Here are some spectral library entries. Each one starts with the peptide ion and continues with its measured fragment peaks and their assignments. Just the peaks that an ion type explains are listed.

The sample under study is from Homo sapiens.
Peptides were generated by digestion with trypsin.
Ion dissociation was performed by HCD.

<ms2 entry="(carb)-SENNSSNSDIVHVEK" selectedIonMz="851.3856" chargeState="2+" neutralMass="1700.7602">
<peak_mz>129.102 147.113 229.093 242.076 258.144 276.155 375.223 445.166 488.171 512.281 575.205 611.351 664.823 713.335 721.844 724.431 777.854 786.368 842.373 842.871 926.492 1040.532 1127.564 1214.597 1328.639</peak_mz>
<y>18 28 16 14 26 33 40 15 21 100 22 37 16 19 29 17 17 16 21 56 31 30 54 52 16</y>
<assignment>"y1-H2O" "y1" "internal-NN" "b2-H2O" "y2-H2O" "y2" "y3" "internal-ENNS" "b4" "y4" "b5" "y5" "y12(2+)" "y13-NH3(2+)" "y13(2+)" "y6" "y14-NH3(2+)" "y14(2+)" "prec-H2O(2+)" "prec-NH3(2+)" "y8" "y9" "y10" "y11" "y12"</assignment>
</ms2>
Estimated confidence: 99%

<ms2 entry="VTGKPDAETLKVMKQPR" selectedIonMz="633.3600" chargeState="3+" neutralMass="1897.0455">
<peak_mz>173.129 175.120 201.124 272.173 284.125 287.173 400.232 413.167 528.327 650.876 659.368 756.915 758.435 886.534 999.614 1100.666</peak_mz>
<y>32 11 12 17 21 15 12 20 24 22 56 100 82 42 17 15</y>
<assignment>"a2" "y1" "b2" "y2" "internal-PDA" "internal-TGK" "y3" "internal-PDAE" "y4" "y11(2+)" "y5" "y13(2+)" "y6" "y7" "y8" "y9"</assignment>
</ms2>
Estimated confidence: 90%

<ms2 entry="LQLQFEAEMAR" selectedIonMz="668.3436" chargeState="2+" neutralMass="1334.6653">
<peak_mz>120.082 175.120 214.157 224.141 225.125 242.151 246.157 277.120 337.225 355.236 360.172 370.211 377.199 389.220 482.226 506.243 577.280 602.794 688.314 706.323 836.370 853.392 963.441 964.429 981.452 1094.536 1205.575</peak_mz>
<y>5 15 6 4 38 100 5 4 3 11 4 3 19 4 3 9 44 8 5 35 3 82 19 22 41 97 6</y>
<assignment>"immonium F" "y1" "a2" "b2-H2O" "b2-NH3" "b2" "y2" "internal-FE" "b3-H2O" "b3" "y3-NH3" "internal-QLQ" "y3" "internal-LQF" "y8-H2O(2+)" "y4" "y5" "y10-H2O(2+)" "y6-H2O" "y6" "y7-NH3" "y7" "y8-H2O" "y8-NH3" "y8" "y9" "y10-NH3"</assignment>
</ms2>
Estimated confidence: 99%